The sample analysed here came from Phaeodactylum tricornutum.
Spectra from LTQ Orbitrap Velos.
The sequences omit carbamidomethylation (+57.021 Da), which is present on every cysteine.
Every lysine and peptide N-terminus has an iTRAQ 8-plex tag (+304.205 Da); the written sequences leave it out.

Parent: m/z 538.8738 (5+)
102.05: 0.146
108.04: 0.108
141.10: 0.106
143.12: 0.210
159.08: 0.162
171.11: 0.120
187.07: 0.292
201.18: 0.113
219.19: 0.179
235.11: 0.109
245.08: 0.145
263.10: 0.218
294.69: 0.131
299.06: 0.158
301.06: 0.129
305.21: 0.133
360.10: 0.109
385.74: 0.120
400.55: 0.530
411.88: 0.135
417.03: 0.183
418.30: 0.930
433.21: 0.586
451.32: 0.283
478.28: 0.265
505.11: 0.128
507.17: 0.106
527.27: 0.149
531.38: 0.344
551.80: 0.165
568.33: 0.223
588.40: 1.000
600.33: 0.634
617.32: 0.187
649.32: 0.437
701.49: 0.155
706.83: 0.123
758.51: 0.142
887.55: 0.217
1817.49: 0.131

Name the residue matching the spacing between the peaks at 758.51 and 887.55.
Subtraction gives 129.04, which matches the residue mass of glutamate (E) (129.04).

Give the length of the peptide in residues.
Peptide length = 18 residues.

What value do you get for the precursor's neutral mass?
Neutral mass = 5 × (m/z − 1.00728) = 2689.333 Da.

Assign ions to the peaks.
y1 +K 451.32
y2++ +H 294.69
y6++ 527.27
y8++ +PM(ox) 649.32
y8+++ 433.21
y9++ +D 706.83
b1 +L 418.30
b2 +L 531.38
b3 +G 588.40
b4 +L 701.49
b5 +G 758.51
b6 +E 887.55
y4-H3PO4++ 385.74
y6-H3PO4++ 478.28
y7-H3PO4++ 551.80
y8-H3PO4++ 600.33
y8-CH4SO++ 617.32
int(LG-CO) 143.12
int(GE-CO) 159.08
int(LG) 171.11
int(GE) 187.07
int(FD-CO) 235.11
int(DE) 245.08
int(FD) 263.10
int(DED) 360.10
int(FDED) 507.17
immonium E 102.05
intact tag 305.21

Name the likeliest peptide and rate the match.
1. LLGLGEFDEDPM(ox)ANS(ph)LHK (95%)
2. LLGLGEFDEDP(ox)MANS(ph)LHK (5%)

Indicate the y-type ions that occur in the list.
y1, y2, y6, y8 and y9.

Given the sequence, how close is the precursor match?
+1.6 ppm, based on a calculated m/z of 538.8730.

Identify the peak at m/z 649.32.
You are looking at y8++ at m/z 649.32, which corresponds to the last 8 residues (PMANSLHK), charge 2+.